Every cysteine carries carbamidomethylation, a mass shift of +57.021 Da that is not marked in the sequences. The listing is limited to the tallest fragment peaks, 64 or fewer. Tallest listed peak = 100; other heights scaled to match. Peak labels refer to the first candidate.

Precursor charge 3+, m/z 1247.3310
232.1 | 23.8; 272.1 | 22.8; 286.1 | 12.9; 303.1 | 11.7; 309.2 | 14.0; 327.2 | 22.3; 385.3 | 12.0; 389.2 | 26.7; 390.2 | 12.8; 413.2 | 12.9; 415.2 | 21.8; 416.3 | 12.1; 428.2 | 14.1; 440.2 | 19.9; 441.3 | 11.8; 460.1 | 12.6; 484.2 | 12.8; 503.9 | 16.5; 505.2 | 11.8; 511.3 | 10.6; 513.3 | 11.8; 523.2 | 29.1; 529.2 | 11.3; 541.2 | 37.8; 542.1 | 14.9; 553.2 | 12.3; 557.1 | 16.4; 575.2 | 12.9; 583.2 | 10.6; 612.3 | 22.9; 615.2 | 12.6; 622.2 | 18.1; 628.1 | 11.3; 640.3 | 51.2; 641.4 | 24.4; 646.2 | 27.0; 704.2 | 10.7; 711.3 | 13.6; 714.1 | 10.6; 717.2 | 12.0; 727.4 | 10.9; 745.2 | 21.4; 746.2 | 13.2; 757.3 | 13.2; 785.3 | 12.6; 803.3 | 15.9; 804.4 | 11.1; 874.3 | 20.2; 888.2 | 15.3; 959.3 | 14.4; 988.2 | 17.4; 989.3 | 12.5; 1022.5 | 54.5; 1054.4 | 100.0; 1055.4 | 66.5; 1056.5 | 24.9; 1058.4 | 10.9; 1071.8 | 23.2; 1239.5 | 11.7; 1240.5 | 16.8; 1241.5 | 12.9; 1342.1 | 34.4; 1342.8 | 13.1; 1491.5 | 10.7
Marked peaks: y2 (272.1), y3 (385.3), y5 (615.2), y7 (757.3), y10 (1054.4), y20²⁺ (1022.5), y21²⁺ (1071.8), y27²⁺ (1342.1), b2 (232.1), b4 (460.1), b5 (575.2), b6 (646.2), b7 (745.2), b8 (874.3), b10 (1058.4), b3-H2O (327.2), b5-H2O (557.1), b6-H2O (628.1), a7 (717.2), b7 isotope (746.2), y10 isotope (1055.4)
Proposed peptides: {"ACLDDAVELAPGATTLVPTGLAIHIADPSLAAVMLPR": "90%"}
Elemental formula: C165H275N43O51S2
Mass error: +0.6 ppm
Share of listed intensity explained: 44%
Backbone bonds with an ion: 14 of 36
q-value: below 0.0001
Observed mass: 3738.971 Da
Stretches of unproven order: A1-C2, L3-D4, L9-A10, P11-L16, P18-D27, P28-L30, V33-M34, P36-R37

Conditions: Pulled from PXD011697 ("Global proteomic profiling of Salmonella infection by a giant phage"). The sample was obtained from Salmonella phage SPN3US. Conditions of this sample: material: cells; medium: M9CA medium with glucose. Peptides were generated by digestion with trypsin. Mass spectrometer used: Orbitrap Fusion Lumos. Fragment masses are of low resolution, good to about 0.5 m/z.